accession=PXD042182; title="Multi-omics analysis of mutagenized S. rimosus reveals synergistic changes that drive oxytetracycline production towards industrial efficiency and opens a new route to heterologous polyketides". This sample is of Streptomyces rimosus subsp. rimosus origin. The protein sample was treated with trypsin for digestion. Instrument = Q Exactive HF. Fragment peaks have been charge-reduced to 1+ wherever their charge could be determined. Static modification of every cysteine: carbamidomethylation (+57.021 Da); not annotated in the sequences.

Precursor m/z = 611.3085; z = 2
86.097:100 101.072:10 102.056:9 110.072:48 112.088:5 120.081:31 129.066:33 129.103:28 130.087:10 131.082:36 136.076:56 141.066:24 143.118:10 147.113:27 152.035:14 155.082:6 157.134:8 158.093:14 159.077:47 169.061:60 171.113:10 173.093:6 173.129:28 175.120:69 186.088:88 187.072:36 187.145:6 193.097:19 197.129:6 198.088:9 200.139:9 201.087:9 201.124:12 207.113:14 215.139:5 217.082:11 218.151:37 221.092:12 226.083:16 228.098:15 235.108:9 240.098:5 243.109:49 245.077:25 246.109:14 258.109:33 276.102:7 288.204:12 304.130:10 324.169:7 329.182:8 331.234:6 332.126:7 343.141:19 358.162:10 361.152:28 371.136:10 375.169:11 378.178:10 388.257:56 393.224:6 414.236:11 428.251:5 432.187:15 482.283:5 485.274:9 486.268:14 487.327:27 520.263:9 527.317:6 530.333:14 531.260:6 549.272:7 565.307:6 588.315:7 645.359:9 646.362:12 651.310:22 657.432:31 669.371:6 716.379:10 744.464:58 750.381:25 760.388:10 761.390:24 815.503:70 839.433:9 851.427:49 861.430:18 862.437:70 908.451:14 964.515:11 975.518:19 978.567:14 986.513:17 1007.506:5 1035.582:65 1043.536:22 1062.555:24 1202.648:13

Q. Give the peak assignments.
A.
- 175.12: y1
- 393.22: y3
- 651.31: y5
- 750.38: y6
- 851.43: y7
- 964.52: y8
- 187.07: b2
- 258.11: b3
- 158.09: y1-NH3
- 169.06: b2-H2O
- 240.10: b3-H2O
- 159.08: a2
- 358.16: internal VEE
- 86.10: Imm-L/I
- 102.06: Imm-E
- 112.09: Imm-R-NH3
- 120.08: Imm-F

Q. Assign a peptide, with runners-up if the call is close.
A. GEALTVEEFAR
Posterior probability: 0.99

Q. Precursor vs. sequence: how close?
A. The m/z calculates to 611.3091, so the error is -1.0 ppm.

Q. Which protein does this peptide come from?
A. Ribosomal RNA small subunit methyltransferase A (rsmA, A0ABY3Z700), residues 273 to 283.

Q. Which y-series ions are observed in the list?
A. y1, y3, y5, y6, y7 and y8.